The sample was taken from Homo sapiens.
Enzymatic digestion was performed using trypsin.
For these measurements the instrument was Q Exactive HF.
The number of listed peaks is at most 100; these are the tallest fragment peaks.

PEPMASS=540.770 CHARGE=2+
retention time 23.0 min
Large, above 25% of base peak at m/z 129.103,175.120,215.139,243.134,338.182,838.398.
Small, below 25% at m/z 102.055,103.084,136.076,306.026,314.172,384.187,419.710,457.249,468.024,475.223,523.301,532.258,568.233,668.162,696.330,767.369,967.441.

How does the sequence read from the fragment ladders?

Precursor (2+) at m/z 540.770: neutral mass 1079.525 Da.

Take water plus a proton (19.018) as the start and read the y series from the C-terminus:
y1 175.120: +156.102 = R
y2 338.182: +163.062 = Y
y4 568.233: +230.051 = perhaps D + D
y5 696.330: +128.097 = K
y6 767.369: +71.039 = A
y7 838.398: +71.029 = A
y8 967.441: +129.043 = E
Last y ion to MH+: 113.09 = L/I

b-ion series, N-terminus onward, starting at 1.007 (a proton):
b2 243.134: +242.127 = a gap that fits E + L/I, or K + N (order open)
b3 314.172: +71.038 = A

Result: LEAAK[gap 230.051]YR, incomplete where a mass is shown. Leu and Ile weigh the same, so both are written L.

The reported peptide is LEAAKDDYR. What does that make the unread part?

The gap of 230.051 is DD, calculated 230.054.
Whole peptide: calculated 1079.525 Da, measured 1079.525.

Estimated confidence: 99%
Assigned peaks: imm. E 102.055, imm. Y 136.076, y1 175.120, a2 215.139, b2 243.134, b3 314.172, y2 338.182, y6^2 384.187, y7^2 419.710, y8-H2O^2 475.223, precursor-NH3^2 532.258, y4 568.233, y5 696.330, y6 767.369, y7 838.398, y8 967.441